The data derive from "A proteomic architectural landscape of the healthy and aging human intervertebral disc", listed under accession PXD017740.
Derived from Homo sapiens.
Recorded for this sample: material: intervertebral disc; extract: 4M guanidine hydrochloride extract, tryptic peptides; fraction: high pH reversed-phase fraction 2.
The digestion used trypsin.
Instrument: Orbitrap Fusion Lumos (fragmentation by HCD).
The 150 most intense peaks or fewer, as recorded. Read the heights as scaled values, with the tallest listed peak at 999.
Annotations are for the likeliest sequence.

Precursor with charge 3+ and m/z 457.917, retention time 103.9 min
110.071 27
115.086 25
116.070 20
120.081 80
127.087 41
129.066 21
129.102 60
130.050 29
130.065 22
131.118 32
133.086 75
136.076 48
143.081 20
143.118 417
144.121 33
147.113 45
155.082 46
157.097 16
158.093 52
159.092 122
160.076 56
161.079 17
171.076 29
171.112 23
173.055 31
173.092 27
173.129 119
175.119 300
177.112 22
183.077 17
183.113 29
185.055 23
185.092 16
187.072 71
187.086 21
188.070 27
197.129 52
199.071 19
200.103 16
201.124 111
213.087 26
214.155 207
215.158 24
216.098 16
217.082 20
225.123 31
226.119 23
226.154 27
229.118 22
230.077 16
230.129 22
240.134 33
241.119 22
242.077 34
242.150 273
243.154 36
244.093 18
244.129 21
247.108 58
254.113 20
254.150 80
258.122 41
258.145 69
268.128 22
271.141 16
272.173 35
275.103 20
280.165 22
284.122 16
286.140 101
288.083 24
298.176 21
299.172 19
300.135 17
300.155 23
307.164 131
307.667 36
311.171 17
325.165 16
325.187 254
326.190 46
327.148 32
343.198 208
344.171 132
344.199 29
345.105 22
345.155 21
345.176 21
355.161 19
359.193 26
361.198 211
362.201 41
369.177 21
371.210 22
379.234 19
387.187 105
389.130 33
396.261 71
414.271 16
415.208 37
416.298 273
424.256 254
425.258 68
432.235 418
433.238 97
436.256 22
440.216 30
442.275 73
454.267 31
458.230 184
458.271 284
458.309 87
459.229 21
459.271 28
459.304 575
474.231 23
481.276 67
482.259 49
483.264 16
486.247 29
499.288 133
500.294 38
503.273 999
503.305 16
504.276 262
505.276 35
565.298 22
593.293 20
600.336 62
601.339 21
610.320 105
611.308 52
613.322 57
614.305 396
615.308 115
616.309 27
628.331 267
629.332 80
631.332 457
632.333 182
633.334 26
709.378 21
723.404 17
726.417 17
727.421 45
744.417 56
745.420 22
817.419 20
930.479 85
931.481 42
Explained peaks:
- 115.086: int. AA-CO
- 129.102: int. VG-CO
- 143.081: int. AA
- 143.118: a(1)
- 144.121: a(1) iso1
- 155.082: int. AT-H2O
- 157.097: int. VG
- 158.093: y(1)-NH3
- 159.092: imm W
- 171.112: b(1)
- 173.092: int. AT
- 173.129: int. TV-CO
- 175.119: y(1)
- 183.113: int. TV-H2O
- 187.072: int. GE
- 200.103: int. QA
- 201.124: int. TV
- 214.155: a(2)
- 215.158: a(2) iso1
- 230.129: int. AW-CO
- 240.134: int. TVG-H2O
- 242.150: b(2)
- 243.154: b(2) iso1
- 258.122: int. AW
- 258.145: int. TVG
- 268.128: int. VGE-H2O
- 271.141: int. QAA
- 286.140: int. VGE
- 300.155: int. GEL
- 325.187: b(3)-H2O
- 326.190: b(3)-H2O iso1
- 343.198: b(3)
- 344.171: y(2)-NH3
- 344.199: b(3) iso1
- 361.198: y(2)
- 362.201: y(2) iso1
- 387.187: int. TVGE
- 415.208: y(3)-NH3
- 424.256: b(4)-H2O
- 425.258: b(4)-H2O iso1
- 432.235: y(3)
- 433.238: y(3) iso1
- 481.276: b(5)-H2O
- 486.247: y(4)-NH3
- 499.288: b(5)
- 500.294: b(5) iso1
- 503.273: y(4)
- 504.276: y(4) iso1
- 505.276: y(4) iso2
- 600.336: a(6)
- 601.339: a(6) iso1
- 610.320: b(6)-H2O
- 614.305: y(5)-NH3
- 615.308: y(5)-NH3 iso1
- 616.309: y(5)-NH3 iso2
- 628.331: b(6)
- 629.332: b(6) iso1
- 631.332: y(5)
- 632.333: y(5) iso1
- 633.334: y(5) iso2
- 723.404: b(7)-H2O
- 744.417: y(6)
- 745.420: y(6) iso1
- 930.479: y(8)
- 931.481: y(8) iso1
Shortlist:
  [Carbamidomethyl]-LATVGELQAAWR: high
Elemental formula: C61H98N18O18
Monoisotopic mass: 1370.7306 Da
Share of listed intensity explained: 67%
Bonds covered: 11 of 11
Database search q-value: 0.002
Taxon: Homo sapiens
Observed mass: 1370.729 Da